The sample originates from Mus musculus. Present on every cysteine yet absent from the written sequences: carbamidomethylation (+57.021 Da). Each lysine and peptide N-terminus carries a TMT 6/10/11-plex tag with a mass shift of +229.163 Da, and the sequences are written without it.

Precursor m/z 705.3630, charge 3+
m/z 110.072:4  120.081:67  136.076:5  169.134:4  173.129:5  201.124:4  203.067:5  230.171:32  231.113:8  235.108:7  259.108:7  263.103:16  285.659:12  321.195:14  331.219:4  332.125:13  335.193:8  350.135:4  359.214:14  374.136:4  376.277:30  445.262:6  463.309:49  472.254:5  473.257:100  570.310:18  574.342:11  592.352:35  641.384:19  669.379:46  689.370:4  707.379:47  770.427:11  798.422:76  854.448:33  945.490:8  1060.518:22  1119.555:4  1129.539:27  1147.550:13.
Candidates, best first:
  ENPVEFDSLFN[+0.9840]ESK	0.99
Modifications: deamidation on N11
Chemical formula: C89[13C]8H146N18[15N]2O32
Error: +2.4 ppm
Matched intensity: 91%
Backbone bonds with an ion: 13 of 13
Source protein: GPI ethanolamine phosphate transferase 1 (Pign, Q9R1S3)
Position in protein: 118-131
Taxon: Mus musculus
Order not shown by the fragments: none
Fragment assignments: 473.257 -> b2; 798.422 -> b5; 120.081 -> imm(F); 463.309 -> y2; 707.379 -> y4; 669.379 -> b4; 592.352 -> y3; 854.448 -> y5; 230.171 -> cleaved tag; 376.277 -> y1; 1129.539 -> b8-H2O; 1060.518 -> b7; 641.384 -> a4; 570.310 -> b3; 263.103 -> internal FD; 359.214 -> b1; 1147.550 -> b8; 332.125 -> internal FDS-H2O; 770.427 -> a5; 574.342 -> y3-H2O; 945.490 -> b6; 235.108 -> internal FD-CO; 445.262 -> a2; 173.129 -> internal SL-CO; 203.067 -> internal DS; 1119.555 -> a8; 331.219 -> a1; 689.370 -> y4-H2O; 350.135 -> internal FDS; 201.124 -> internal SL